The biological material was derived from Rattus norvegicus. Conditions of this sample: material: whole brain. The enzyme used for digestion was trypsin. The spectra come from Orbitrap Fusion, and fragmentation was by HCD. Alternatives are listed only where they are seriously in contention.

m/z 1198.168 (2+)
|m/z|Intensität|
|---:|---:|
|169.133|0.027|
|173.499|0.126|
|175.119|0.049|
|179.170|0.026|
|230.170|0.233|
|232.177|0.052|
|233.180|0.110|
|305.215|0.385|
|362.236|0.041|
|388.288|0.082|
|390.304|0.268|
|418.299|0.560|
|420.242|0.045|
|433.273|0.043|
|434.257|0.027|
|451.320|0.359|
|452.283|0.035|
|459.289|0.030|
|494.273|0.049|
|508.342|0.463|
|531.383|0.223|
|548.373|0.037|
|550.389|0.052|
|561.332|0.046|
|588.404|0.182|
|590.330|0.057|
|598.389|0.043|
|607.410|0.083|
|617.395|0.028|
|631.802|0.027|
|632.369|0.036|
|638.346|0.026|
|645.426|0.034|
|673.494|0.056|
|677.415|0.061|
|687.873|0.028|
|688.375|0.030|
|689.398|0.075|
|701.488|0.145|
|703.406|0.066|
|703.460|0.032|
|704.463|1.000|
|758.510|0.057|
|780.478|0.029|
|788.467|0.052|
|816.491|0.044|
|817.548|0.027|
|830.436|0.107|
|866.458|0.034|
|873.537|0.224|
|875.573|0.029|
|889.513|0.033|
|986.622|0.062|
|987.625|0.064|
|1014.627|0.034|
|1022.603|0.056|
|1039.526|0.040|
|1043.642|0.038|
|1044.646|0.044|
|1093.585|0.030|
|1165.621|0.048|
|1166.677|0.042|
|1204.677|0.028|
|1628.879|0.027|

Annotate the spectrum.
305.215  tag ion
390.304  a1
418.299  b1
451.320  y1
508.342  y2
531.383  b2
588.404  b3
607.410  y3
673.494  a4
701.488  b4
704.463  y4
758.510  b5
817.548  y5
873.537  b6
986.622  b7
987.625  b7 isotope
1014.627  y8-CH4SO
1043.642  b8
1044.646  b8 isotope

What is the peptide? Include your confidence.
[TMTpro]-ILGLGDLGC[Carbamidomethyl]NGM[Oxidation]GIPVGK[TMTpro], high

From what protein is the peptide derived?
NADP-dependent malic enzyme (Me1, P13697), residues 156 to 173.

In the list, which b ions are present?
b1, b2, b3, b4, b5, b6, b7 and b8.

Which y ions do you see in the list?
y1, y2, y3, y4 and y5.

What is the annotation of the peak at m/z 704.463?
You are looking at y4 at m/z 704.463, which corresponds to the last 4 residues (PVGK), charge 1+.